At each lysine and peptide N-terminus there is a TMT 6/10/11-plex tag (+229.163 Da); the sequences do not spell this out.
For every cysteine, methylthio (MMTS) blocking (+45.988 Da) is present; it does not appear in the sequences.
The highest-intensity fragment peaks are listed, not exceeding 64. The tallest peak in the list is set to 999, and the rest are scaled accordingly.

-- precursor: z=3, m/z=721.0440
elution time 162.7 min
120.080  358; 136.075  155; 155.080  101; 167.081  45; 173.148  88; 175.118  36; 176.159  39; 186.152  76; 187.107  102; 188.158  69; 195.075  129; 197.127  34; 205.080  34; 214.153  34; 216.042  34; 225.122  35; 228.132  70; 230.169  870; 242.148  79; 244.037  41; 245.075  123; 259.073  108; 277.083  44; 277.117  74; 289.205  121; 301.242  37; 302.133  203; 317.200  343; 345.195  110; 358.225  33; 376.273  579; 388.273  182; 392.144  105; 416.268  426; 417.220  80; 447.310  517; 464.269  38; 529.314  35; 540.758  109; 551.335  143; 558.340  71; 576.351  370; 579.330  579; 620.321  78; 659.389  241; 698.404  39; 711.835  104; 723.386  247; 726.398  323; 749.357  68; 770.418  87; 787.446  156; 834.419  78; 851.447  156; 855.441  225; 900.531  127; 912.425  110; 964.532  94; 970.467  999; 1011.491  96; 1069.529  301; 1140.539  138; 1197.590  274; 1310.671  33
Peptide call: SVYFEDVQLQM[+15.9949]EAK, probability 0.99
Mods: oxidation on M11
Molecular formula: C91[13C]8H155N19[15N]2O30S
Theoretical neutral mass: 2160.1179 Da
Precursor error: -3.6 ppm
Matched intensity: 81%
Precursor neutral mass: 2160.110 Da
Ion assignments: Imm-F 120.080, Imm-Y 136.075, internal-QL-CO 214.153, internal-VQ 228.132, whole tag 230.169, internal-QL 242.148, internal-ED 245.075, internal-M[+15.9949]E-H2O 259.073, internal-M[+15.9949]E 277.083, internal-FE 277.117, a1 289.205, b1 317.200, y1 376.273, a2 388.273, internal-FED 392.144, b2 416.268, y5-H2O++ 417.220, y2 447.310, a3 551.335, y3-H2O 558.340, y3 576.351, b3 579.330, y4-CH4SO 659.389, a4 698.404, y4 723.386, b4 726.398, y5-CH4SO 787.446, y5-NH3 834.419, y5 851.447, b5 855.441, y6-CH4SO 900.531, y6 964.532, b6 970.467, b7 1069.529, b8 1197.590, b9 1310.671

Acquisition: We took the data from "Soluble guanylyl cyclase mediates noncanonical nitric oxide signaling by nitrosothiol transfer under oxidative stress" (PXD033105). Species in the dataset: Mus musculus and Rattus norvegicus. Enzyme used for proteolysis: trypsin. Instrument | Q Exactive HF.